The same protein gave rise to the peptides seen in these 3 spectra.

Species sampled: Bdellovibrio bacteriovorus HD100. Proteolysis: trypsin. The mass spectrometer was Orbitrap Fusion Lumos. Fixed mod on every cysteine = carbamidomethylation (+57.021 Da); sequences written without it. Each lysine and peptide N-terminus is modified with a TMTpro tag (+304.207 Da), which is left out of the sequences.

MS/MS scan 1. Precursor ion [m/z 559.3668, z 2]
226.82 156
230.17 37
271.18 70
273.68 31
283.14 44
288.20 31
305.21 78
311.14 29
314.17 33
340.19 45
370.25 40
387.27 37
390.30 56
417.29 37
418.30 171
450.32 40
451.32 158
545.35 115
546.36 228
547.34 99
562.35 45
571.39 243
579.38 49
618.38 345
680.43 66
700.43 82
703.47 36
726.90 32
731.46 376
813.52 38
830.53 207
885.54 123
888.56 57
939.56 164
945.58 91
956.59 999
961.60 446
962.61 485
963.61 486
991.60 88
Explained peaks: y2 (288.20) | y3 (387.27) | y5 (571.39) | y6 (700.43) | b1 (418.30) | b2 (547.34) | b3 (618.38) | b4 (731.46) | b5 (830.53) | y2-NH3 (271.18) | y3-NH3 (370.25) | a1 (390.30) | a4 (703.47) | internal EAI (314.17) | cleaved tag (305.21)
Best hit: IEAIVIR (95%)

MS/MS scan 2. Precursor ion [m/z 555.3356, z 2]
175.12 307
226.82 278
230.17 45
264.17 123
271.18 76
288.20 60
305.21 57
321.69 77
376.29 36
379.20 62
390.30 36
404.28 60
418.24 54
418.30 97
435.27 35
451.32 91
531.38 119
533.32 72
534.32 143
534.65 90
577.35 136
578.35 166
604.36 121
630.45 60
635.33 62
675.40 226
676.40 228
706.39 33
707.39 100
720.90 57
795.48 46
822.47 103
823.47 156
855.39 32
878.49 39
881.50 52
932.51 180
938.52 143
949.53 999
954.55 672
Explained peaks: y1 (175.12) | y2 (288.20) | y3 (435.27) | y5 (577.35) | y6 (706.39) | b1 (404.28) | b2 (533.32) | b3 (604.36) | b4 (675.40) | b5 (822.47) | y2-NH3 (271.18) | y3-NH3 (418.24) | a1 (376.29) | cleaved tag (305.21)
Best hit: VEAAFIR (99%)

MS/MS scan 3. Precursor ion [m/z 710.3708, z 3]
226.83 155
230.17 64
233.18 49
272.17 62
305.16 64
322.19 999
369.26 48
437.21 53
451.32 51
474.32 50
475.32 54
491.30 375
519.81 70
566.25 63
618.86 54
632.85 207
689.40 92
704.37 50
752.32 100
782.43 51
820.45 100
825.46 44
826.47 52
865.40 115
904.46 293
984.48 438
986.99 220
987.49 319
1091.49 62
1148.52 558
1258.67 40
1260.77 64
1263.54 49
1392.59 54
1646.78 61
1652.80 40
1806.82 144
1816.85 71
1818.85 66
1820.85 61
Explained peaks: y2 (322.19) | y3 (437.21) | y4 (566.25) | y6 (752.32) | y7 (865.40) | y9 (1091.49) | y10 (1148.52) | y11 (1263.54) | y12 (1392.59) | b1^2 (369.26) | b3^2 (491.30) | b4^2 (519.81) | b6^2 (632.85) | b7^2 (689.40) | b9^2 (782.43) | b11^2 (904.46) | y2-NH3 (305.16) | precursor-H2O^3 (704.37)
Best hit: KEDGPEIGEEDFR (99%)

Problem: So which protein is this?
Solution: Membrane protein containing HD superfamily hydrolase domain (Bd1486, Q6MMY4).

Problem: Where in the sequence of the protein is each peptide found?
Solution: IEAIVIR (195-201), KEDGPEIGEEDFR (690-702), VEAAFIR (767-773).

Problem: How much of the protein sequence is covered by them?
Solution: They account for 27 of the protein's 804 residues (3%).